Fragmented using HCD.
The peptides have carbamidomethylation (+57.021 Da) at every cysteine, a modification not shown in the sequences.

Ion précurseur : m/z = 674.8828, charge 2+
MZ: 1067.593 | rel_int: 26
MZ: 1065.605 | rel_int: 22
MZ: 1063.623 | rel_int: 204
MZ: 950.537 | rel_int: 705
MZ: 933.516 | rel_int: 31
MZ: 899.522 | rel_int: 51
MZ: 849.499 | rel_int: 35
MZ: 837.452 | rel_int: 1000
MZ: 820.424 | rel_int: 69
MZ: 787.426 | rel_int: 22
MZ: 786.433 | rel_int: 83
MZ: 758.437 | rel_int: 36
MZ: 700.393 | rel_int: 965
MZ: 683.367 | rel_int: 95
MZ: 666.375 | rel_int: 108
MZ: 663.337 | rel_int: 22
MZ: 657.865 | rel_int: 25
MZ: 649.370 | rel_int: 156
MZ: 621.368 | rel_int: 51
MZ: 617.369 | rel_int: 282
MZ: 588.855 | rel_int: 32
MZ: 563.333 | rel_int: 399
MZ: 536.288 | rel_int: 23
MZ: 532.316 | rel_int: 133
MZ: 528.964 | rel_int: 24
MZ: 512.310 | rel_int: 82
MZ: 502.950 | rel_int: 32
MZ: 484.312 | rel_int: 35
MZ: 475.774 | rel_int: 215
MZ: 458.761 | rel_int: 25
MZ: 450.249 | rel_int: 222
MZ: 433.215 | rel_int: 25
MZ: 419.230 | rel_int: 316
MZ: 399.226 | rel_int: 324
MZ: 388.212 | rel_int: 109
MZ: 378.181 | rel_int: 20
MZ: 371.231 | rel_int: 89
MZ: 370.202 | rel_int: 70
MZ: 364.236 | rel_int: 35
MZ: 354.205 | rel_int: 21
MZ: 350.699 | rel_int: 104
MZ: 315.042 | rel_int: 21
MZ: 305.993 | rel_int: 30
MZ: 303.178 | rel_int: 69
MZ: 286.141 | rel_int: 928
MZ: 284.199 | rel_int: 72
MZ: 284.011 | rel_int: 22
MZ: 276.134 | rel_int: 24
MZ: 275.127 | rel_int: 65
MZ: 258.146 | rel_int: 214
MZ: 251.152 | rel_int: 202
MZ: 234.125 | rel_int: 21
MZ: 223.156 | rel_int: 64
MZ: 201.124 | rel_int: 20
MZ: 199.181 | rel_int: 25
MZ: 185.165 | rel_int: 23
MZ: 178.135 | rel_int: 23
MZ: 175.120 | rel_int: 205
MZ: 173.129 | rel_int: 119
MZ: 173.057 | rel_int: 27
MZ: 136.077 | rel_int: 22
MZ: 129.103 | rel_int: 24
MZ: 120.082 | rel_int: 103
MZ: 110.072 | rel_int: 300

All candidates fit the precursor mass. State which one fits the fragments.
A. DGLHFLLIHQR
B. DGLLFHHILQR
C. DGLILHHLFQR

C. Matched b and y ions: 8 for A, 12 for B and 21 for C.

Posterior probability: 0.99
Annotated peaks:
175.120,y1
303.178,y2
450.249,y3
563.333,y4
700.393,y5
350.699,y5++
837.452,y6
419.230,y6++
950.537,y7
475.774,y7++
1063.623,y8
532.316,y8++
588.855,y9++
617.369,y10++
173.057,b2
286.141,b3
399.226,b4
512.310,b5
649.370,b6
786.433,b7
899.522,b8
683.367,y5-NH3
820.424,y6-NH3
933.516,y7-NH3
258.146,a3
371.231,a4
484.312,a5
758.437,a7
666.375,parent-NH3++
223.156,int. LH-CO
251.152,int. LH
275.127,int. HH
276.134,int. FQ
284.199,int. GLI
364.236,int. ILH
388.212,int. LHH
110.072,immonium H
120.082,immonium F